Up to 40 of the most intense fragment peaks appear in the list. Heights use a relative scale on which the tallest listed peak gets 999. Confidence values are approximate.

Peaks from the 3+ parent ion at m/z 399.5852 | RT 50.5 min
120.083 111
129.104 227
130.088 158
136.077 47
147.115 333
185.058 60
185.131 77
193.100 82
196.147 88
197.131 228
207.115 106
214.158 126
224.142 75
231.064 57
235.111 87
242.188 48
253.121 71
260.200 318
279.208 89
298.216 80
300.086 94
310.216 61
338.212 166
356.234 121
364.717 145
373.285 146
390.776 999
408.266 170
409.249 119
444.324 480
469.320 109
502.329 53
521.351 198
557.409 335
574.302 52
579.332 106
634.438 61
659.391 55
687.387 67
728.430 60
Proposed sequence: KGIGIPELLEK - 0.85
Modifications: none; Precursor mass error: +13.5 ppm; Share of listed intensity explained: 20%; Observed mass: 1195.734 Da
Fragment annotation:
120.083 111 ?
129.104 227 y1-18
130.088 158 y1-17
136.077 47 ?
147.115 333 y1
185.058 60 ?
185.131 77 ?
193.100 82 ?
196.147 88 ?
197.131 228 ?
207.115 106 ?
214.158 126 ?
224.142 75 ?
231.064 57 ?
235.111 87 ?
242.188 48 ?
253.121 71 ?
260.200 318 ?
279.208 89 ?
298.216 80 ?
300.086 94 ?
310.216 61 ?
338.212 166 ?
356.234 121 b4
364.717 145 y6(2+)
373.285 146 ?
390.776 999 ?
408.266 170 ?
409.249 119 ?
444.324 480 ?
469.320 109 b5
502.329 53 y4
521.351 198 ?
557.409 335 ?
574.302 52 ?
579.332 106 ?
634.438 61 ?
659.391 55 ?
687.387 67 ?
728.430 60 y6

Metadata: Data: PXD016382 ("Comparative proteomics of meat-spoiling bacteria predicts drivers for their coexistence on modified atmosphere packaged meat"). Recorded for this sample: material: bacterial cells; medium: meat simulation medium; time: exponential growth phase. For digestion, trypsin was used. How were the spectra acquired? On Q Exactive HF-X, using HCD.